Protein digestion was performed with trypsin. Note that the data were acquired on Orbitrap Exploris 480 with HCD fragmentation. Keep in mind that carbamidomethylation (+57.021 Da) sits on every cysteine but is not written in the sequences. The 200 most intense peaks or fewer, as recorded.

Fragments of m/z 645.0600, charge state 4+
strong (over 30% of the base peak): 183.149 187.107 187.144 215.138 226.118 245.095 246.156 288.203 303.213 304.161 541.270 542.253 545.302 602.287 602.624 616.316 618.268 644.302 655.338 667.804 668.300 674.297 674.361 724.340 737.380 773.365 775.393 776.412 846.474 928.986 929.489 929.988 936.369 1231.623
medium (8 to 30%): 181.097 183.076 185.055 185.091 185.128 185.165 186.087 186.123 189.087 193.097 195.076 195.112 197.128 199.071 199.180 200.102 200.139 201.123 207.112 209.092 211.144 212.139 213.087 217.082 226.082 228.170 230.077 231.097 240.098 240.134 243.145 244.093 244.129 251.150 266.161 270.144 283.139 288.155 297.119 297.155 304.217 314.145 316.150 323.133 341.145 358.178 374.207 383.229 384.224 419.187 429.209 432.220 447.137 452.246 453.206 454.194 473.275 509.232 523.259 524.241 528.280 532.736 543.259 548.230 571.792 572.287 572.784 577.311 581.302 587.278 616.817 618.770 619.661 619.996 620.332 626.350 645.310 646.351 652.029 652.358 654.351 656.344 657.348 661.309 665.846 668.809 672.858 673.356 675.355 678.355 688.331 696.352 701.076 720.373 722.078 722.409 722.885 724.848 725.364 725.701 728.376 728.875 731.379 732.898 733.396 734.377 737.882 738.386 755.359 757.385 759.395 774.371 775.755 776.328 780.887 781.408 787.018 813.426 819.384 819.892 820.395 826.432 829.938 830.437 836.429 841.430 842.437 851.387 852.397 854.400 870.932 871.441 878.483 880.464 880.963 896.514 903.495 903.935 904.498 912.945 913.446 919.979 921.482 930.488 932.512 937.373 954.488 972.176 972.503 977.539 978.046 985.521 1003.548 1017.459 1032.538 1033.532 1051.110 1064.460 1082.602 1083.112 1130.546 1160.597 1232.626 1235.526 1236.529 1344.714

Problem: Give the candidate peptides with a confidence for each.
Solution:
#1 VKDTDDVPM(ox)ILVGNKCDLEDER [99%]

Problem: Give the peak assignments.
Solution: 304.16 -> y2, 419.19 -> y3, 548.23 -> y4, 661.31 -> y5, 936.37 -> y7, 1064.46 -> y8, 532.74 -> y8^2, 1235.53 -> y10, 618.27 -> y10^2, 667.80 -> y11^2, 724.34 -> y12^2, 780.89 -> y13^2, 854.40 -> y14^2, 602.29 -> y15^3, 228.17 -> b2, 674.30 -> b6, 773.37 -> b7, 1017.46 -> b9, 509.23 -> b9^2, 1130.55 -> b10, 757.39 -> b14^2, 211.14 -> b2-17, 755.36 -> b7-18, 358.18 -> PM(ox)I internal, 374.21 -> M(ox)IL internal, 384.22 -> LVGN internal, 447.14 -> DTDD internal, 473.28 -> M(ox)ILV internal, 602.62 -> y15^3 isotope, 618.77 -> y10^2 isotope, 668.30 -> y11^2 isotope, 724.85 -> y12^2 isotope, 774.37 -> b7 isotope, 937.37 -> y7 isotope, 1236.53 -> y10 isotope

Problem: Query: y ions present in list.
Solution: y2, y3, y4, y5, y7, y8, y10, y11, y12, y13, y14 and y15.

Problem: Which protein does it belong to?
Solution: Ras-related protein Rap-1b (RAP1B, P61224, Homo sapiens), residues 103 to 124 (shared; other genes: 1).